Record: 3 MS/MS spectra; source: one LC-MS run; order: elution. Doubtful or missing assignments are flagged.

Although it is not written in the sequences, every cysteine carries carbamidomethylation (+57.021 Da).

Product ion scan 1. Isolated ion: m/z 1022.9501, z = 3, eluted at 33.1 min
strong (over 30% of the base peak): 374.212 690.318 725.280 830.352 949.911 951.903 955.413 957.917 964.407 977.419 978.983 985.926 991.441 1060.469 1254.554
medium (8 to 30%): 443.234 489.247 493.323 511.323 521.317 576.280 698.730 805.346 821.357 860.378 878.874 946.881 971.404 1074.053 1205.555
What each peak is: no assignments
Best hit: unidentified

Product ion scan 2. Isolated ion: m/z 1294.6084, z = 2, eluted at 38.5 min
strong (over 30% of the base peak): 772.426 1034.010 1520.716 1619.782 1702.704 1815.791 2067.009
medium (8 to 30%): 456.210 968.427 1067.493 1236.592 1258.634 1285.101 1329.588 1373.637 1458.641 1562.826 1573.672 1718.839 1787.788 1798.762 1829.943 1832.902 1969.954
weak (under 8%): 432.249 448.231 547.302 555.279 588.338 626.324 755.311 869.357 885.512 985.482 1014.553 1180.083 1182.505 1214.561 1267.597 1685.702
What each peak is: no assignments
Best hit: unknown

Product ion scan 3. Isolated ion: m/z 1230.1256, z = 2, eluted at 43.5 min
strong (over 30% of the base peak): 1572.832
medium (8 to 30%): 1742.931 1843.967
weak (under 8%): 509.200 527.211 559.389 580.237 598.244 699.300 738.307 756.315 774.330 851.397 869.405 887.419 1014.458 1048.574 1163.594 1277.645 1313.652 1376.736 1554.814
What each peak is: no assignments
Best hit: no confident match

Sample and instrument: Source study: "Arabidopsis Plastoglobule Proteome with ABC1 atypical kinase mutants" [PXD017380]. The sample derives from Arabidopsis thaliana. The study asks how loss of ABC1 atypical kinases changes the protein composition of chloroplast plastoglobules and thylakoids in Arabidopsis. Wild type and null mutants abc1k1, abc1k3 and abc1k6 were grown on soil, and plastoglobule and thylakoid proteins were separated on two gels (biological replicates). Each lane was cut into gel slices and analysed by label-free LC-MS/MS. Conditions of this sample: strain: Col-0; time: 2.5 weeks growth; medium: soil, 16 hour photoperiod. The digesting enzyme was trypsin. The instrument used was Q Exactive.